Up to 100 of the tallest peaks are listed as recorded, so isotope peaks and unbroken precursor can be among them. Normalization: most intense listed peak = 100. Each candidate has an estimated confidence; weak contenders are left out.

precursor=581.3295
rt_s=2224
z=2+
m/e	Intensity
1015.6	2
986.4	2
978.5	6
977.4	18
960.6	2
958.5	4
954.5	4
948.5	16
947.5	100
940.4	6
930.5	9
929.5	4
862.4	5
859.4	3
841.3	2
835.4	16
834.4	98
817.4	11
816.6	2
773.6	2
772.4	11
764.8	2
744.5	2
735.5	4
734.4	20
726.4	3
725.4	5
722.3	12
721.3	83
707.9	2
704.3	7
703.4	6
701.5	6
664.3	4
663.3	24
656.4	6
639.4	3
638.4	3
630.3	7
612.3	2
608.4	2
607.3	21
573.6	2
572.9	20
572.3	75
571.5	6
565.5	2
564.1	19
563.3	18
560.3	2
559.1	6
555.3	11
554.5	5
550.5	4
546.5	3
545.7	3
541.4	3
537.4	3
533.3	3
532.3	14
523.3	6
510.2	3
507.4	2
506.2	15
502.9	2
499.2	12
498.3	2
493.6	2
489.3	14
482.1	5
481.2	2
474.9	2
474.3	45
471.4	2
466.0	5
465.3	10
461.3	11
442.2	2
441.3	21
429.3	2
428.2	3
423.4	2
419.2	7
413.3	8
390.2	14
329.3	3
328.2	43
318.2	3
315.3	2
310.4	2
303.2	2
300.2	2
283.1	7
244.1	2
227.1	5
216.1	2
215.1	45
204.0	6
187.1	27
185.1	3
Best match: TLIINTSTNGK
Match confidence: favoured
Other possibilities: TIIINTSTNGK (outside chance)
I/L variants: identical fragment masses.
Fragment assignments, taking the likeliest candidate: 187.1 a2+ or y2-NH3+ | 204.0 y2+ | 215.1 b2+ | 318.2 y3+ | 328.2 b3+ | 413.3 a4+ | 419.2 y4+ | 441.3 b4+ | 442.2 b4+ iso1 | 465.3 y9-H2O++ | 474.3 y9++ | 489.3 y5-NH3+ | 506.2 y5+ | 507.4 y5+ iso1 | 555.3 b5+ | 572.3 parent-H2O++ | 607.3 y6+ | 608.4 y6+ iso1 | 638.4 b6-H2O+ | 656.4 b6+ | 703.4 y7-H2O+ | 704.3 y7-NH3+ | 721.3 y7+ | 722.3 y7+ iso1 | 725.4 b7-H2O+ | 817.4 y8-NH3+ | 834.4 y8+ | 835.4 y8+ iso1 | 929.5 y9-H2O+ | 930.5 y9-NH3+ or a9+ | 940.4 b9-H2O+ | 947.5 y9+ | 948.5 y9+ iso1 | 958.5 b9+

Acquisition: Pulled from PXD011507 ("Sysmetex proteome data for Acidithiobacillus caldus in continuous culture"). Sample organism: Acidithiobacillus caldus. Experimental condition: strain: DSM 8584; genome: GCF_000175575.2; setting: axenic continuous culture, 38 °C; medium: Mackintosh basal salt medium with 5 mM potassium tetrathionate, pH 2.0. Protease used: trypsin. Which instrument and fragmentation? LTQ Orbitrap Elite and CID. Fragment masses are of low resolution, good to about 0.5 m/z.